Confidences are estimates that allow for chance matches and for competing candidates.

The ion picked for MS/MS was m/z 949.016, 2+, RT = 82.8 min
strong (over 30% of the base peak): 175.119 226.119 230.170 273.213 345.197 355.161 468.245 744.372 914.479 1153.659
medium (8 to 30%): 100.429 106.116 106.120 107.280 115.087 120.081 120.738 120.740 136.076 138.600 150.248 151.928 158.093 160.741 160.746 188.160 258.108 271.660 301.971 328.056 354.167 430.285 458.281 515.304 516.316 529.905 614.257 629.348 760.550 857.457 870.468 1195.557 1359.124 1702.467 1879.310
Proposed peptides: {"(+229.16)-DLGNDLGLPQELVER": "secure"}
Modifications: a TMT 6/10/11-plex tag on the N-terminus | Chemical formula: C79[13C]4H138N21[15N]O28 | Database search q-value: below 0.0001 | Protein match: GMP synthase (glutamine-hydrolyzing) (bur, Q8WSN4) | Position in protein: 410-424 | Organism: Drosophila melanogaster | Neutral mass: 1896.017 Da
Fragment ions: 158.093: y1-NH3; 175.119: y1; 226.119: internal PQ; 230.170: whole tag; 258.108: internal QE; 345.197: b1; 355.161: internal PQE; 430.285: a2; 458.281: b2; 468.245: internal LPQE; 515.304: b3; 516.316: y4; 629.348: b4; 744.372: b5; 857.457: b6; 870.468: y7; 914.479: b7; 1153.659: y10

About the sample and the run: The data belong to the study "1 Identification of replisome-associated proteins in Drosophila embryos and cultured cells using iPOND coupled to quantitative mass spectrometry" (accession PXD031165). The material is from Drosophila melanogaster. Recorded for this sample: material: whole embryos; time: 3-5 h after egg laying (post-MZT); extract: iPOND streptavidin pull-down of EdU-labelled nascent chromatin; multiplexed conditions: EdU pulse and thymidine chase replicates. The digestion used trypsin. The fragments were produced by HCD.